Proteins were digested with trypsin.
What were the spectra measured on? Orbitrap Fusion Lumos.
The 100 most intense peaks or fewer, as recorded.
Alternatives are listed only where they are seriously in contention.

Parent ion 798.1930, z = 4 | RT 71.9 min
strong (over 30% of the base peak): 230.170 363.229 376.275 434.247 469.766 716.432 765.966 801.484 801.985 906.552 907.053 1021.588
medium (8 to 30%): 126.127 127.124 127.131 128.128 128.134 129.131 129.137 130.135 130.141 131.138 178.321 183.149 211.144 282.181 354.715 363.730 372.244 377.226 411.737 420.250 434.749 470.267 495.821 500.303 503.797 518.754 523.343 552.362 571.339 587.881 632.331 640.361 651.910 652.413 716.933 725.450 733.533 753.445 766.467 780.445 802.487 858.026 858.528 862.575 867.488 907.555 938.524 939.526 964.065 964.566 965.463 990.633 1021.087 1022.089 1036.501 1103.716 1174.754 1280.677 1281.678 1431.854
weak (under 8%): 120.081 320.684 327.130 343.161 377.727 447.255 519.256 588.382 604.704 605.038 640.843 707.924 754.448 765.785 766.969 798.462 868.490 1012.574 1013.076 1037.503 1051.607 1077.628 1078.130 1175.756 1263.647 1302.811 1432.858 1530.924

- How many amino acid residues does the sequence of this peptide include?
  Peptide length = 23 residues.

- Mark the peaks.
  reporter ion = 126.127, reporter ion = 127.124, reporter ion = 127.131, reporter ion = 128.128, reporter ion = 128.134, reporter ion = 129.131, reporter ion = 129.137, reporter ion = 130.135, reporter ion = 130.141, reporter ion = 131.138, PI-28 internal = 183.149, PI internal = 211.144, cleaved tag = 230.170, PIA internal = 282.181, NDP internal = 327.130, LND internal = 343.161, b2 = 372.244, y1 = 376.275, y4(2+) = 495.821, b3 = 500.303, y5(2+) = 552.362, b4 = 571.339, y6(2+) = 587.881, y6(2+) iso1 = 588.382, y12(3+) = 604.704, y12(3+) iso1 = 605.038, b5-98 = 640.361, y7(2+) = 651.910, y7(2+) iso1 = 652.413, y8-17(2+) = 707.924, y8(2+) = 716.432, y8(2+) iso1 = 716.933, y2 = 733.533, b6-98 = 753.445, b6-98 iso1 = 754.448, y9(2+) = 765.966, y9(2+) iso1 = 766.467, y9(2+) iso2 = 766.969, y17(3+) = 780.445, y10(2+) = 801.484, y10(2+) iso1 = 801.985, y10(2+) iso2 = 802.487, y11(2+) = 858.026, y11(2+) iso1 = 858.528, y3 = 862.575, b7-98 = 867.488, b7-98 iso1 = 868.490, y12(2+) = 906.552, y12(2+) iso1 = 907.053, y12(2+) iso2 = 907.555, b8-98 = 938.524, b8-98 iso1 = 939.526, y13(2+) = 964.065, y13(2+) iso1 = 964.566, b7 = 965.463, y4 = 990.633, y14-17(2+) = 1012.574, y14-17(2+) iso1 = 1013.076, y14(2+) = 1021.087, y14(2+) iso1 = 1021.588, y14(2+) iso2 = 1022.089, b8 = 1036.501, b8 iso1 = 1037.503, b9-98 = 1051.607, y15(2+) = 1077.628, y15(2+) iso1 = 1078.130, y5 = 1103.716, y6 = 1174.754, y6 iso1 = 1175.756, b11-98 = 1280.677, b11-98 iso1 = 1281.678, y7 = 1302.811, y8 = 1431.854, y8 iso1 = 1432.858, y9 = 1530.924

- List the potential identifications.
  [TMT6plex]-AAQAS[Phospho]LNALNDPIAVEQALQEK[TMT6plex]K[TMT6plex] (99%)